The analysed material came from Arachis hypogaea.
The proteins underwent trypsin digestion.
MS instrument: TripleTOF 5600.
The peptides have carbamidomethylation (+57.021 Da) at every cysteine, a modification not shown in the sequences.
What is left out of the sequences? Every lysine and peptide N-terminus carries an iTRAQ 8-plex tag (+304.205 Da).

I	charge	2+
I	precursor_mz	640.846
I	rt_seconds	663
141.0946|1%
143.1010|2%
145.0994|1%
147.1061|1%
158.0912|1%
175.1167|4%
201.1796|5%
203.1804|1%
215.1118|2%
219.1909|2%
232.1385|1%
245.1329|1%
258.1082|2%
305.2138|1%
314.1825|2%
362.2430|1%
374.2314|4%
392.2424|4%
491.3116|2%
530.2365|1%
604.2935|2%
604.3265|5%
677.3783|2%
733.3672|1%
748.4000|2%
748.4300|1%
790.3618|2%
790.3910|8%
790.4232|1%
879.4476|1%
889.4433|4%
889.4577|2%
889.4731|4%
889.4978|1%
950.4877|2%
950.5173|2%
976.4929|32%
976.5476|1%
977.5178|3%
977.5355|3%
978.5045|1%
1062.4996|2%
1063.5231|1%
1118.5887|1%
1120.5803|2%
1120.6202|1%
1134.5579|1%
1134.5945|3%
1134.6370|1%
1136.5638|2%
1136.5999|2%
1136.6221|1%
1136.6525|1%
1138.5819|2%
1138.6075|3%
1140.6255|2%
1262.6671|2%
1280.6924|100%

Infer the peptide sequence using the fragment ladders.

Precursor m/z 640.846 at 2+ works out to 1279.677 Da neutral mass.

y fragments, read from the C-terminus, starting with one water and one proton (19.018):
y1 175.1167: +156.0989 = R
y2 232.1385: +57.0218 = G
y? 604.3265: +372.1880 = an unassigned stretch
y? 733.3672: +129.0407 = E
y? 790.3910: +57.0238 = G
y? 889.4577: +99.0667 = V
From the last y ion to the whole peptide (MH+): 391.23 = S with the terminal +304.21

b-ion ladder, read starting at the N-terminus, from a single proton (1.007):
b1 392.2424: +391.2351 = S with the terminal +304.21
b2 491.3116: +99.0692 = V
b? 677.3783: +186.0667 = a gap (could be W, or A + D, or E + G, in either order)
b? 748.4000: +71.0217 = A
b? 879.4476: +131.0476 = M
b? 950.4877: +71.0401 = A
MH+ - H2O - last b ion: 312.19 = perhaps R + R

Joining the ladders at b 950.4877 and y 232.1385: 99.07 = V

The peptide SVGEAMAVGR is the match, with a theoretical mass of 1279.686 Da.

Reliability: 99%
Peak annotations: 175.12 is y1 | 232.14 is y2 | 604.33 is y6 | 733.37 is y7 | 790.39 is y8 | 889.46 is y9 | 392.24 is b1 | 491.31 is b2 | 677.38 is b4 | 748.40 is b5 | 879.45 is b6 | 950.49 is b7 | 158.09 is y1-NH3 | 215.11 is y2-NH3 | 314.18 is y3-NH3 | 1280.69 is parent | 305.21 is tag ion